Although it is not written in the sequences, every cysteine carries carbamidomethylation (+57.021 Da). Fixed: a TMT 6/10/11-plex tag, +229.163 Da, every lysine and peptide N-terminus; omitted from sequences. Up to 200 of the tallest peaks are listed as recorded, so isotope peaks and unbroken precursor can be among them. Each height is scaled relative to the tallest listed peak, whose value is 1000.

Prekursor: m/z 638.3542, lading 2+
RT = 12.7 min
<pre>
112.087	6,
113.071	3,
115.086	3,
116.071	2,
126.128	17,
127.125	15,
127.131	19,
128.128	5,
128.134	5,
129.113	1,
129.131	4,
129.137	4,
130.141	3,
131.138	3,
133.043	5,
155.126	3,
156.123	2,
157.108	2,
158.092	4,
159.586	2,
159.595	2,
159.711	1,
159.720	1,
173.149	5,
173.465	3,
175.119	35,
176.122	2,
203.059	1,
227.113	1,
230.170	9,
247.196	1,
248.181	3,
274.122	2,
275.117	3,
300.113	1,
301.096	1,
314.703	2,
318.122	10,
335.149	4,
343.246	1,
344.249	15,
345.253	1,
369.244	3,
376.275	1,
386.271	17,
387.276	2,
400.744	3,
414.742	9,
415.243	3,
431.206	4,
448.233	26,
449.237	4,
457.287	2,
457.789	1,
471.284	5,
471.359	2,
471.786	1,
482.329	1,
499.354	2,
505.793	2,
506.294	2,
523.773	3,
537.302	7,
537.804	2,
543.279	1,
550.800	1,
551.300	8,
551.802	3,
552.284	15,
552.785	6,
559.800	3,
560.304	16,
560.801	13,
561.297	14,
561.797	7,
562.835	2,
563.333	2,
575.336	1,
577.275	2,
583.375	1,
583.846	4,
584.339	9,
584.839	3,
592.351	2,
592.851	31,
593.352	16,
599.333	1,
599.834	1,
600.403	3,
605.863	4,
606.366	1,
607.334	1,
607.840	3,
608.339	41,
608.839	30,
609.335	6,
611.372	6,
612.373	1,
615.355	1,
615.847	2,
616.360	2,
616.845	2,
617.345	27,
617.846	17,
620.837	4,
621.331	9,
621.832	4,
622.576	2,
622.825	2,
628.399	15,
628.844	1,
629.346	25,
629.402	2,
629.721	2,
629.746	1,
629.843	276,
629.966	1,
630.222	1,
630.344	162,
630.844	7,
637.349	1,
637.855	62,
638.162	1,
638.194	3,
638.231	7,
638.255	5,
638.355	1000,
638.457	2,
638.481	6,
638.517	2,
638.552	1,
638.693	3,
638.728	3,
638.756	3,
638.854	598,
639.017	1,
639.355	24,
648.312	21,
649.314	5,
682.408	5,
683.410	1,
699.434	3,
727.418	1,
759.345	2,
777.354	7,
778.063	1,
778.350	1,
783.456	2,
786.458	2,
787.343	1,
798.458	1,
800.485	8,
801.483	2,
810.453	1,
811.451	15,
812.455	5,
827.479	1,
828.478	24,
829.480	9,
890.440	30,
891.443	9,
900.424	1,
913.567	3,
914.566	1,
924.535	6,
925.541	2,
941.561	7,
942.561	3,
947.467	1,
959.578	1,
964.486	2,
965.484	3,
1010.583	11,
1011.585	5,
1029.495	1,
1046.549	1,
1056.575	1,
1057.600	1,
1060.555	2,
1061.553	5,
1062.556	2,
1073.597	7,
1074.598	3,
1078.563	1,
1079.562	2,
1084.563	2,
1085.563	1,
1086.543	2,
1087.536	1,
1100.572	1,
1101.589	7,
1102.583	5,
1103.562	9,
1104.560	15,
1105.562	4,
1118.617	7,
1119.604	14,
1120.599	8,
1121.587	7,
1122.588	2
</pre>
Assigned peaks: 112.087 -> R-NH3 immonium, 126.128 -> reporter, 127.125 -> reporter, 127.131 -> reporter, 128.128 -> reporter, 128.134 -> reporter, 129.113 -> R immonium, 129.131 -> reporter, 129.137 -> reporter, 130.141 -> reporter, 131.138 -> reporter, 133.043 -> C(cam) immonium, 157.108 -> y1-H2O, 158.092 -> y1-NH3, 175.119 -> y1, 176.122 -> y1 iso1, 230.170 -> intact tag, 274.122 -> internal-LC, 318.122 -> y2-NH3, 335.149 -> y2, 386.271 -> b1, 387.276 -> b1 iso1, 414.742 -> b5^2, 415.243 -> b5^2 iso1, 431.206 -> y3-NH3, 448.233 -> y3, 449.237 -> y3 iso1, 471.284 -> b6^2, 471.359 -> a2, 471.786 -> b6^2 iso1, 482.329 -> b2-NH3, 499.354 -> b2, 551.300 -> b7^2, 551.802 -> b7^2 iso1, 577.275 -> y4, 600.403 -> a3, 611.372 -> b3-NH3, 612.373 -> b3-NH3 iso1, 628.399 -> b3, 629.346 -> prec-H2O^2, 629.402 -> b3 iso1, 629.843 -> prec-NH3^2, 630.344 -> prec-NH3^2 iso1, 630.844 -> prec-NH3^2 iso2, 638.355 -> prec^2, 648.312 -> y5, 649.314 -> y5 iso1, 682.408 -> b4-NH3, 683.410 -> b4-NH3 iso1, 699.434 -> b4, 759.345 -> y6-H2O, 777.354 -> y6, 778.350 -> y6 iso1, 800.485 -> a5, 801.483 -> a5 iso1, 811.451 -> b5-NH3, 812.455 -> b5-NH3 iso1, 828.478 -> b5, 829.480 -> b5 iso1, 890.440 -> y7, 891.443 -> y7 iso1, 913.567 -> a6, 914.566 -> a6 iso1, 924.535 -> b6-NH3, 925.541 -> b6-NH3 iso1, 941.561 -> b6, 942.561 -> b6 iso1, 1073.597 -> a7, 1074.598 -> a7 iso1, 1084.563 -> b7-NH3, 1085.563 -> b7-NH3 iso1, 1101.589 -> b7, 1102.583 -> b7 iso1
Assignment: RLEAELCR, probability 99%
Modifications: only the fixed ones
Species: Chaetomium thermophilum
Observed mass: 1274.694 Da
Residues whose order the peaks leave open: none

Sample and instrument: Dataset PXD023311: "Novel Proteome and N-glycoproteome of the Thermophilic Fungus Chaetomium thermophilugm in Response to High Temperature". This sample is of Thermochaetoides thermophila origin. Sample conditions: strain: CGMCC 3.17990; material: mycelium; medium: CCM medium; time: 3 days growth; temperature: 30, 50 and 55 °C mixed in one TMT set; fraction: 1. The enzyme used for digestion was trypsin. Peptides were fragmented with HCD and the spectra were recorded on Q Exactive Plus.